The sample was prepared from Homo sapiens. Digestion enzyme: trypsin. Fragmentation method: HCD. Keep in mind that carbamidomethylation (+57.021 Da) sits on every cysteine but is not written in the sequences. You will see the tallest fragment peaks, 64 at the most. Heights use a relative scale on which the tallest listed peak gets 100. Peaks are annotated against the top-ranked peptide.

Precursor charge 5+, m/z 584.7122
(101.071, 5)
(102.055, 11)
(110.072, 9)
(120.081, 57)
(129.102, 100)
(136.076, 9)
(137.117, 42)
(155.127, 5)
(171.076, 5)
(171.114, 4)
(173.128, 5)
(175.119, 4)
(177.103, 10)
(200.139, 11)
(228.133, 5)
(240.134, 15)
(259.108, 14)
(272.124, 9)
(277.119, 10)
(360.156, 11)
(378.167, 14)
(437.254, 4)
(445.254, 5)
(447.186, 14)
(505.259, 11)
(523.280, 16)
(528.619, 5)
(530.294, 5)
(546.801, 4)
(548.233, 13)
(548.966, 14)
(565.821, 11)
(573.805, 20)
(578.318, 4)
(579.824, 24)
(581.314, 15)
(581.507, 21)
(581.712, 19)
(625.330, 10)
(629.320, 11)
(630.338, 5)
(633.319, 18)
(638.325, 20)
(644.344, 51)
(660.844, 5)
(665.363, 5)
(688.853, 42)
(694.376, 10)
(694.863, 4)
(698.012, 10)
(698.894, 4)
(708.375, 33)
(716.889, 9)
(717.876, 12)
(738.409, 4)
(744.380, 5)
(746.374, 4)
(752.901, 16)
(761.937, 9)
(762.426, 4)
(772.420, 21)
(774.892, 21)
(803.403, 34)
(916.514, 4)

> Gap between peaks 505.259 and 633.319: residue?
Taking the difference yields 128.060, in agreement with glutamine (Q), residue mass 128.059.

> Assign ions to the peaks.
ion	m/z
y(1)	175.12
y(4)	505.26
y(5)	633.32
y(7)++	445.25
y(10)++	573.81
y(11)++	638.33
y(12)++	688.85
y(13)++	752.90
b(6)	772.42
b(9)++	523.28
b(10)++	579.82
b(11)++	644.34
b(12)++	708.38
b(14)+++	548.97
y(6)-NH3	744.38
y(11)-H2O++	629.32
parent-NH3^5	581.31
immonium Q	101.07
immonium E	102.06

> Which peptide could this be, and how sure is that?
1) RSSWRVVSSIEQKTEGAEKKQQMAR, probability 99%

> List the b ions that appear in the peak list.
b6, b9, b10, b11, b12 and b14.

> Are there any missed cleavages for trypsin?
Total missed: 5 (after R1, R5, K13, K19 and K20).